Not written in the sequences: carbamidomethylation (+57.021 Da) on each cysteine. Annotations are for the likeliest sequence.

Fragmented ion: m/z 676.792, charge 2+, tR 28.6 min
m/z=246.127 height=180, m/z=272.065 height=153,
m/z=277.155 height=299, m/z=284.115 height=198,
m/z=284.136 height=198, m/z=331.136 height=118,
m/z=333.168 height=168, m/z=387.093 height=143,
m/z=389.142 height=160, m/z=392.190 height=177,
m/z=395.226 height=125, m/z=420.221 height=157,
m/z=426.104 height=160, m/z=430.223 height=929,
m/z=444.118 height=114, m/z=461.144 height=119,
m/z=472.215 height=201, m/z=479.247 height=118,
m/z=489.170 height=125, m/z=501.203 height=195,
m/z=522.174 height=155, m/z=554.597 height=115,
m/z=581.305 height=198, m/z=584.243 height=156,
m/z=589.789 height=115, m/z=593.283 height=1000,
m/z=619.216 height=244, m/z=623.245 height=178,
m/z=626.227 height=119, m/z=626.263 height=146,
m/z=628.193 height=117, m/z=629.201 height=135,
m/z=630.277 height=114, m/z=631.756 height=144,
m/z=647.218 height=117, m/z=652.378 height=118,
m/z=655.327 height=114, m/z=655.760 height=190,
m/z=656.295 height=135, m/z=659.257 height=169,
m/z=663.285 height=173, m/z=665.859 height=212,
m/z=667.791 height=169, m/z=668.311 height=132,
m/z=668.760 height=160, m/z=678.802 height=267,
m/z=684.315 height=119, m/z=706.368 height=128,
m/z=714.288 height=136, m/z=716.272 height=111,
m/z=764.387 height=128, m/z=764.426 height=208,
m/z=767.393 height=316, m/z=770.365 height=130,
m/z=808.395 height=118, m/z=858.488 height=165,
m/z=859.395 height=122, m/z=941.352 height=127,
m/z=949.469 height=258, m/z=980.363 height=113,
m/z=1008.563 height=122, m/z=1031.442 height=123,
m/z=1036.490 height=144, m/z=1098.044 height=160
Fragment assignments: y3 +DAK 333.168 | y4 +P 430.223 | y5 +Y 593.283 | y6 +I 706.368 | y8 +GW 949.469 | b4 461.144 | b5 +W 647.218 | b2-NH3 272.065 | b3-NH3 387.093 | b4-NH3 444.118 | b5-H2O 629.201 | p-H2O^2 667.791 | int(DGWI) 472.215
Candidate peptides:
  CQDGWIYPDAK, probability 0.99
Mods: only the fixed ones | Molecular formula: C60H85N15O19S | Monoisotopic mass: 1351.5867 Da | Explained intensity: 31% | Cleavages seen: 6 of 10 | Measured neutral mass: 1351.569 Da

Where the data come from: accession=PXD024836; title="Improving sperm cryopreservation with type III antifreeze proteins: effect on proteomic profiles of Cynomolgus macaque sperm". The sample: organism: Macaca fascicularis; material: sperm. Digestion enzyme: trypsin. The instrument used was timsTOF Pro.